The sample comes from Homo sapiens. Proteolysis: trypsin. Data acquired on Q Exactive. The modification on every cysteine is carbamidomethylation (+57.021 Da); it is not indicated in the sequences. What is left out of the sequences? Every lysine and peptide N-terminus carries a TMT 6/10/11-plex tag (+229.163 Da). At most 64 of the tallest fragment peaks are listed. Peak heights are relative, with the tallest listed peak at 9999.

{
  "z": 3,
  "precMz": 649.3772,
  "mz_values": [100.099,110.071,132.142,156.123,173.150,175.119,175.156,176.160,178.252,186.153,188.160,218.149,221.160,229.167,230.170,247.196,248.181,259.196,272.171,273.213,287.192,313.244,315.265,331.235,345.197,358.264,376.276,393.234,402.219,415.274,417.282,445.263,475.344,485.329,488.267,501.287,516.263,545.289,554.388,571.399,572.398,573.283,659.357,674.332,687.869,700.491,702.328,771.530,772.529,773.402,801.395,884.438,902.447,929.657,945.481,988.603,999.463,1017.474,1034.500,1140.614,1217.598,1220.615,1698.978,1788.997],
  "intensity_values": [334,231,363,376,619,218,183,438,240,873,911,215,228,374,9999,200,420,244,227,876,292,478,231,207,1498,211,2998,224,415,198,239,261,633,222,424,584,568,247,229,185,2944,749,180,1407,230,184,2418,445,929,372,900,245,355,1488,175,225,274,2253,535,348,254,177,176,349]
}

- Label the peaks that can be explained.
  m/z 376.276: y1
m/z 475.344: y2
m/z 572.398: y3
m/z 929.657: y4
m/z 345.197: b1
m/z 402.219: b2
m/z 516.263: b3
m/z 573.283: b4
m/z 702.328: b5
m/z 801.395: b6
m/z 902.447: b7
m/z 1017.474: b8
m/z 687.869: b9++
m/z 358.264: y1-H2O
m/z 554.388: y3-H2O
m/z 884.438: b7-H2O
m/z 999.463: b8-H2O
m/z 488.267: a3
m/z 545.289: a4
m/z 674.332: a5
m/z 773.402: a6
m/z 230.170: tag ion

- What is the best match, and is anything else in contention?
  DGNGEVTDKPVK, almost certain, 99%

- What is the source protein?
  Desmoglein-2 (DSG2, Q14126), residues 243 to 254.

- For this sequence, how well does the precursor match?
  Theoretical m/z = 649.3769, thus error = +0.5 ppm.